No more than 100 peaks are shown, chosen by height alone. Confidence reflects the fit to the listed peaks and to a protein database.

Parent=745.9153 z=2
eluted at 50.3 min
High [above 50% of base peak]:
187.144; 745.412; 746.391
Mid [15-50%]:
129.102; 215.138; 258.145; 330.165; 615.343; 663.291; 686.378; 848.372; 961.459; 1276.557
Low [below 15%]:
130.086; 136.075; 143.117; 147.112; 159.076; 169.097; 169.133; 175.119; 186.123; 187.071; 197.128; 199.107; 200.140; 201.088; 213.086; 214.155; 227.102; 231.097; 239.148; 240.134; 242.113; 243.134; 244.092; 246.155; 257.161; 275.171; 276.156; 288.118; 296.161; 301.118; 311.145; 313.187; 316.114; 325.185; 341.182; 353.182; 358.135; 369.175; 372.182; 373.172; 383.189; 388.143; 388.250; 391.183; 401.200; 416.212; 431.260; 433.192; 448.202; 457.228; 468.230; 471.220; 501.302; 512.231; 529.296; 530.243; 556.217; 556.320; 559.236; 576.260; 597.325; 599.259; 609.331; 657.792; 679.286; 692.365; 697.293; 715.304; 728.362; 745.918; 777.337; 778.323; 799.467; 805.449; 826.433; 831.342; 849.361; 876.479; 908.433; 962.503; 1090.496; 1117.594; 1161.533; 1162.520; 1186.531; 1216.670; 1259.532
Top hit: KGTEIYIAPSGVQK, 0.99
Monoisotopic mass: 1489.8140 Da | Intensity explained: 25% | Cleavages seen: 10 of 13 | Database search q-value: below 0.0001 | From protein: Probable methylthioribulose-1-phosphate dehydratase (g.14519, A0A1B6EYI9) | Residues: 39-52 | Precursor neutral mass: 1489.816 Da | Residues whose order the peaks leave open: K1-G2, T3-E4, P9-S10
Peak identities: y1 = 147.11; y2 = 275.17; y4 = 431.26; y6 = 615.34; y7 = 686.38; y8 = 799.47; b2 = 186.12; b4 = 416.21; b5 = 529.30; b6 = 692.37; b7 = 805.45; b8 = 876.48; b11 = 1117.59; b12 = 1216.67; y1-H2O = 129.10; y1-NH3 = 130.09; y2-H2O = 257.16; y2-NH3 = 258.15; b2-NH3 = 169.10; a5 = 501.30; internal-PSG = 242.11; internal-GTE = 288.12; internal-PSGV = 341.18; internal-GTEI = 401.20; imm(Y) = 136.08

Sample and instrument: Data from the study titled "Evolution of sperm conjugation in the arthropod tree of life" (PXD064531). Recorded for this sample: organism: Cuerna striata; material: spermatostyles (pooled from several males); extract: SDS-PAGE gel slice, in-gel tryptic digest; fraction: gel slice 4. Cleavage enzyme: trypsin. The instrument in this experiment was Orbitrap Fusion Lumos.